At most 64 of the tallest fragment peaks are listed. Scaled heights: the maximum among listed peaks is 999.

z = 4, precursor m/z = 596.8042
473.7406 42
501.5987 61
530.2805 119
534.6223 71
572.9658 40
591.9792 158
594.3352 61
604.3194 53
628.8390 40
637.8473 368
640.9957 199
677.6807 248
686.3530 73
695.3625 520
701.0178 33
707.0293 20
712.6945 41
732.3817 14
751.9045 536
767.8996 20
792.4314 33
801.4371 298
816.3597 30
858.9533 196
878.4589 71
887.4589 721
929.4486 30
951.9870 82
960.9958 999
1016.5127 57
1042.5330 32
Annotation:
604.3194	y5
473.7406	y8^2
530.2805	y9^2
594.3352	y10^2
637.8473	y11^2
695.3625	y12^2
751.9045	y13^2
501.5987	y13^3
801.4371	y14^2
534.6223	y14^3
858.9533	y15^2
572.9658	y15^3
887.4589	y16^2
591.9792	y16^3
960.9958	y17^2
640.9957	y17^3
712.6945	y19^3
816.3597	y7-17
929.4486	y8-17
1042.5330	y9-17
628.8390	y11-18^2
686.3530	y12-18^2
792.4314	y14-18^2
878.4589	y16-18^2
951.9870	y17-18^2
1016.5127	y18-17^2
767.8996	b14-17^2
Peptide matches:
1. TFSQFGDVIDSKIINDRESGR (0.99)
Chemical formula: C102H162N30O36
Explained intensity: 94%
Cleavages seen: 12 of 20
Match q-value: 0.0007
Observed mass: 2383.188 Da
Order not shown by the fragments: T1-F2, S3-Q4, I14-D16, R17-R21

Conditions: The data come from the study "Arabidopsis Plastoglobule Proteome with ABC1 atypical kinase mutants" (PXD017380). Biological source: Arabidopsis thaliana. Thylakoids pelleted from leaf homogenate; plastoglobules released by sonication and floated on sucrose, lyophilized; SDS-PAGE, lanes cut into 7 or 9 slices, in-gel trypsin digestion; label-free nano-LC-MS/MS on Q Exactive. Sample details: strain: Col-0; time: 2.5 weeks growth; medium: soil, 16 hour photoperiod. Digestion enzyme: trypsin. The spectra were recorded on Q Exactive.